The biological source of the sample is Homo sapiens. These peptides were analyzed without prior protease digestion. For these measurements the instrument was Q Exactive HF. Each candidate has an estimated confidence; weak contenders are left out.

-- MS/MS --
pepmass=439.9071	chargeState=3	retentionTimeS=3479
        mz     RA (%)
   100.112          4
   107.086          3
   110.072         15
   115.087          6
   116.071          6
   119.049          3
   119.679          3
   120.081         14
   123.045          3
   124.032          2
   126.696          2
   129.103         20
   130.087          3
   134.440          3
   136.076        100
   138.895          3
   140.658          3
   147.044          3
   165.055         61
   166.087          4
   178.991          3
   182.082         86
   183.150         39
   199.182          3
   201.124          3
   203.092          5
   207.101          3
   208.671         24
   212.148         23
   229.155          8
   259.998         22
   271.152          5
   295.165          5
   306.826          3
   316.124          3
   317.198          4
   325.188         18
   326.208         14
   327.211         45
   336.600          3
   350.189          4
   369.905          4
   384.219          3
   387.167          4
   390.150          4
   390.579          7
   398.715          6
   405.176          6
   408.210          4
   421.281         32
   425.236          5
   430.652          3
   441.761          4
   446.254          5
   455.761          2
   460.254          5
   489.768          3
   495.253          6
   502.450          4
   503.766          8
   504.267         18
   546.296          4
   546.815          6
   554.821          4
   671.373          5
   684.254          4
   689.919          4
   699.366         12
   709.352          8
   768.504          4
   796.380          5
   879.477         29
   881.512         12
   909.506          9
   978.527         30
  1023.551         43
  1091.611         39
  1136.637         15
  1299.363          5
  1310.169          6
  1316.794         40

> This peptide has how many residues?
10 residues.

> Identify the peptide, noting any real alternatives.
NRHKYPLNLY
Assignment confidence: 99%

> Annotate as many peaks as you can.
immonium H at 110.072 | immonium Y at 136.076 | y1 at 182.082 | b2 at 271.152 | y2 at 295.165 | internal-PLN at 325.188 | b5^2 at 350.189 | b6^2 at 398.715 | b3 at 408.210 | b7-18^2 at 446.254 | y7^2 at 455.761 | b8-17^2 at 503.766 | a5 at 671.373 | b5 at 699.366 | a7 at 881.512 | b7 at 909.506 | b8 at 1023.551 | b9 at 1136.637

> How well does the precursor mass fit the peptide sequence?
theoretical_mz=439.9069; error=+0.4 ppm.

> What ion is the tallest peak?
m/z: 136.076 | Ion: immonium Y | Description: the immonium ion of tyrosine

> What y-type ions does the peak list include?
y1, y2 and y7.

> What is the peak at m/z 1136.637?
m/z 1136.637: b9, the first 9 residues (NRHKYPLNL), charge 1+.